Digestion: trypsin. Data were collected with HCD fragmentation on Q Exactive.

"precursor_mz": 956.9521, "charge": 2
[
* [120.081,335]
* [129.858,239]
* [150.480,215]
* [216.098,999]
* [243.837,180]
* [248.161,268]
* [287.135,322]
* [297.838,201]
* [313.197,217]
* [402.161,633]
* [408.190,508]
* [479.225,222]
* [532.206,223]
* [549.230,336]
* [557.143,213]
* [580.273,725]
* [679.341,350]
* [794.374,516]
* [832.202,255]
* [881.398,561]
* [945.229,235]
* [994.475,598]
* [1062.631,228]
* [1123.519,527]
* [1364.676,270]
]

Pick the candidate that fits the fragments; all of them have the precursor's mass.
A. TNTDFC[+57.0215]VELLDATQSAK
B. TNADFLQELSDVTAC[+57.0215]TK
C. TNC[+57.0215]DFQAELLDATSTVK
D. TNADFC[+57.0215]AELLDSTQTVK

The answer is B.

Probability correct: 99%
Peaks accounted for:
immonium F 120.081
b2 216.098
y2 248.161
b3 287.135
b4 402.161
y3 408.190
y4 479.225
b5-NH3 532.206
b5 549.230
y5 580.273
y6 679.341
y7 794.374
y8 881.398
y9 994.475
y10 1123.519
y12 1364.676